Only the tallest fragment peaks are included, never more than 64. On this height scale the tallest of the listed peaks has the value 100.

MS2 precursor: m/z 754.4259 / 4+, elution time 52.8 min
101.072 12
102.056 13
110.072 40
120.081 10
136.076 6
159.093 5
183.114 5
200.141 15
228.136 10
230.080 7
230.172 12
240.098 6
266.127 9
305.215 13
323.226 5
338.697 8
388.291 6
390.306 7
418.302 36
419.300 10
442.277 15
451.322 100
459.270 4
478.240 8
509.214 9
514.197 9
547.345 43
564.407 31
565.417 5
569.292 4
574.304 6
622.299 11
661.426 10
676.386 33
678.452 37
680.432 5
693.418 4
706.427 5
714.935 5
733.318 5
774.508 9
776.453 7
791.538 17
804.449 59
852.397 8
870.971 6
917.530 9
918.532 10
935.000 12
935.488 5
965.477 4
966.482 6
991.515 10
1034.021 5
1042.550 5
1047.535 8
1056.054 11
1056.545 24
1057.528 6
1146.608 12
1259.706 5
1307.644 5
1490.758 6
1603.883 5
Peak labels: {"101.072": "Q immonium", "102.056": "E immonium", "110.072": "H immonium", "200.141": "internal LN-CO", "228.136": "internal LN", "230.080": "internal ND", "266.127": "internal HQ", "305.215": "cleaved tag", "390.306": "a1", "418.302": "b1", "451.322": "y1", "509.214": "internal HQNE", "547.345": "b2", "564.407": "y2", "661.426": "y3-NH3", "676.386": "b3", "678.452": "y3", "774.508": "y4-NH3", "776.453": "a4", "791.538": "y4", "804.449": "b4", "917.530": "b5", "918.532": "b5 M+1", "991.515": "b14(2+)", "1047.535": "b15-NH3(2+)", "1146.608": "b7"}
Possible identities:
  [TMTpro]-LEEQLNDLTELHQNEILNLK[TMTpro] | confident
Modified residues: a TMTpro tag on the N-terminus and a TMTpro tag on K20 | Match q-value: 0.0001 | Protein's organism: Mus musculus | Precursor neutral mass: 3013.674 Da | Order not shown by the fragments: N6-D7, L8-N14, E15-I16

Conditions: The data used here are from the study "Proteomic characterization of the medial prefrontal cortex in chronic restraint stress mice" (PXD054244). Sample source (organism): Mus musculus. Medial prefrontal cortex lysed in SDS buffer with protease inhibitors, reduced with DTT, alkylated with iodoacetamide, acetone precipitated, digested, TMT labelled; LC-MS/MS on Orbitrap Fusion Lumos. The sample: material: medial prefrontal cortex. The peptides result from digestion with trypsin. Data acquired on Orbitrap Fusion Lumos.